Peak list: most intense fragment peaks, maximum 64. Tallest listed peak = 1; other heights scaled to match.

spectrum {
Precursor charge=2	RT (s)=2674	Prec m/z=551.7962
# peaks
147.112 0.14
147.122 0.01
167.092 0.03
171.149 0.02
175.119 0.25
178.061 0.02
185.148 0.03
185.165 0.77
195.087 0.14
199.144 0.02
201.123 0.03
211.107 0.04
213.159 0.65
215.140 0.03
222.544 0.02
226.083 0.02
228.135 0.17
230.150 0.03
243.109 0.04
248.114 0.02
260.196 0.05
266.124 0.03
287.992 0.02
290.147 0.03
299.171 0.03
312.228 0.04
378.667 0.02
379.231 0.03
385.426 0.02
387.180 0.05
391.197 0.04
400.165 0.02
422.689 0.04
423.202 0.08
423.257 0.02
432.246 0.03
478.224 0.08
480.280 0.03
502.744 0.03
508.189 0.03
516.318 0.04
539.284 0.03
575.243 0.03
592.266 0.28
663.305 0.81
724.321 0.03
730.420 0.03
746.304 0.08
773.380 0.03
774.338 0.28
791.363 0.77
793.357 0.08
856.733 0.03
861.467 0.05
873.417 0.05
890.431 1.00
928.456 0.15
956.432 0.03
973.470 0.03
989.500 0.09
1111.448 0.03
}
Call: IVVQANSTDR (99%)
Formula: C45H79N15O17 | Calculated mass: 1101.5778 Da | Mass error: +0.0 ppm | Share of listed intensity explained: 76% | Cleavages seen: 9 of 9 | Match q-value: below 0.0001 | Order not fixed by the main ion series: none
Peak assignments:
175.119 y1
290.147 y2
391.197 y3
478.224 y4
592.266 y5
663.305 y6
791.363 y7
890.431 y8
989.500 y9
213.159 b2
312.228 b3
575.243 y5-NH3
774.338 y7-NH3
387.180 y7-H2O++
423.257 b4-NH3
185.165 a2
171.149 int. VV-CO
199.144 int. VV
228.135 int. VQ
299.171 int. VQA

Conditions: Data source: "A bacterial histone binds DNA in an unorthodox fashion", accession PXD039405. Conditions of this sample: organism: Bdellovibrio bacteriovorus; material: cells; extract: whole cell extract; method: Q Exactive, HCD, 120 min gradient. Digestion: trypsin. Note that fragmentation was by HCD.